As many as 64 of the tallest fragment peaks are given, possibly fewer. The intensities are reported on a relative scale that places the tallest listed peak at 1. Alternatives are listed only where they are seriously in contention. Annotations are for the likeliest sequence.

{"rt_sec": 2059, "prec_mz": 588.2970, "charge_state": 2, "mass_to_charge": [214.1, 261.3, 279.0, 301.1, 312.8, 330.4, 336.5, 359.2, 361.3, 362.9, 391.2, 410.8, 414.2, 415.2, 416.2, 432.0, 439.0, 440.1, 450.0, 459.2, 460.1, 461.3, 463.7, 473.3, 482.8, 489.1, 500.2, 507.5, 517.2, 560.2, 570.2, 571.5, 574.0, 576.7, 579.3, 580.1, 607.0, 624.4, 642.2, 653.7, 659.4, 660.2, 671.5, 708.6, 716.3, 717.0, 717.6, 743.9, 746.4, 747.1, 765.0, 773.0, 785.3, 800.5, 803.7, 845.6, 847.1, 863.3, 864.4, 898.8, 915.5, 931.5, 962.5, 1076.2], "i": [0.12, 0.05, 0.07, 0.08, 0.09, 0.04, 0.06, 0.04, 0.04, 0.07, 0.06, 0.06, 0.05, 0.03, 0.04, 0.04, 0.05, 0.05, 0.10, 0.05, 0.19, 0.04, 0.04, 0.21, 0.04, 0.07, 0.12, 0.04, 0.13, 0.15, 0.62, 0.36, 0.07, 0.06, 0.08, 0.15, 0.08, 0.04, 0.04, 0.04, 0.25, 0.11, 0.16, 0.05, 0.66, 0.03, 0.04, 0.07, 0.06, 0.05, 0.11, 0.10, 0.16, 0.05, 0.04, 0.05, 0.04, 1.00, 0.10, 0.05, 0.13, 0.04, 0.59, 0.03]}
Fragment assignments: 261.3 [y2]; 659.4 [y5]; 716.3 [y6]; 863.3 [y7]; 962.5 [y8]; 214.1 [b2]; 460.1 [b4]; 517.2 [b5]; 800.5 [b7]; 915.5 [b8]; 642.2 [y5-NH3]; 500.2 [b5-NH3]; 579.3 [p-H2O(2+)]; 580.1 [p-NH3(2+)]; 461.3 [b4 iso1]; 660.2 [y5 iso1]; 864.4 [y7 iso1]
Best candidate: VNVFGPWDNK, near certain
Theoretical neutral mass: 1174.5771 Da
Mass error: +2.0 ppm
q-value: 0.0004
Measured neutral mass: 1174.579 Da
Peptide ends: one end was not made by the enzyme
Order not fixed by the main ion series: V1-N2, P6-W7, N9-K10

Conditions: Species in the dataset: Acetobacterium wieringae and Anaerotignum neopropionicum DSM 3847. The study asks how a synthetic co-culture of the carboxydotrophic acetogen Acetobacterium wieringae strain JM and the propionigenic Anaerotignum neopropionicum converts carbon monoxide into propionate. Co-cultures grown on CO with acetate were sampled for proteomics at the acetogenic phase (day 4) and at later propionigenic phases (days 11 and 15); gel lanes were cut into slices and measured separately. Sample conditions: strain: Acetobacterium wieringae strain JM + Anaerotignum neopropionicum DSM 3847; material: cell pellet; treatment: carbon monoxide with 20 mM acetate; medium: basal medium with 1 mM formate, 0.1 g/L yeast extract, 20 mM acetate, CO/N2/CO2 (50:30:20) headspace; time: day 4; extract: SDS lysate, in-gel trypsin digest; fraction: gel slice 1. The digesting enzyme was trypsin. Spectra were acquired by CID fragmentation; the instrument was LTQ Orbitrap. Fragment m/z values are accurate only to about 0.5.